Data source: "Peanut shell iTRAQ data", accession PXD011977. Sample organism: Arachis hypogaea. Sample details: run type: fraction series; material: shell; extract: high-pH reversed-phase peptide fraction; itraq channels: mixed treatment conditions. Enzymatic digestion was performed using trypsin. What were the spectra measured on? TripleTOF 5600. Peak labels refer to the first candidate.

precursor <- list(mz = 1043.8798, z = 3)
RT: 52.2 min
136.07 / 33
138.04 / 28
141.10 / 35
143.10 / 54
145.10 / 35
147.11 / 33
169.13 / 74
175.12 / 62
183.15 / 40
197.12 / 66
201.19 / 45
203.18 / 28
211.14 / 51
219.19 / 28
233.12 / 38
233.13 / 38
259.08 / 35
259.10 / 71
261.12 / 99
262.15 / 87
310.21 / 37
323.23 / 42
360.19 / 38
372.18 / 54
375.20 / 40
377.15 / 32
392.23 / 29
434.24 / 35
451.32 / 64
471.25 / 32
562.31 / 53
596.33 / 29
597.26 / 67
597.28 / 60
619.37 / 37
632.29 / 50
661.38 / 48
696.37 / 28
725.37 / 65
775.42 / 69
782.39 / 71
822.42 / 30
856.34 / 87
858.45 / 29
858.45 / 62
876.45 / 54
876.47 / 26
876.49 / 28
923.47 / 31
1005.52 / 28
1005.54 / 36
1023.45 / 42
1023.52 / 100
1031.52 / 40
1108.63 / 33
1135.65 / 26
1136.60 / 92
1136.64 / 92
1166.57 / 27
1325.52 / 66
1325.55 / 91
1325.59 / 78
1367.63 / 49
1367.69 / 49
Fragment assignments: 175.12 [y1 +R], 262.15 [y2 +S], 597.26 [y5 +GYD], 856.34 [y8 +GSD], 1325.55 [y13], 562.31 [b3 +[+304.2054]-EGA], 661.38 [b4 +V], 775.42 [b5 +N], 876.47 [b6 +T], 1023.52 [b7 +F], 1136.64 [b8 +L], 858.45 [b6-H2O], 1005.52 [b7-H2O], 1108.63 [a8], 360.19 [PYV internal], 136.07 [Imm-Y]
Suggested sequence: [+304.2054]-EGAVNTFLPVLPYVPVSADGSDGYDSR
How sure: 0.90
Other contenders: none
PTMs: an iTRAQ 8-plex tag on the N-terminus
Formula: C133[13C]7H213N34[15N]O46
Calculated mass: 3128.5609 Da
Share of listed intensity explained: 31%
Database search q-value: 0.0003
Residues the ladder does not order: E1-A3, P9-V14, P15-D19, G20-D22, G23-D25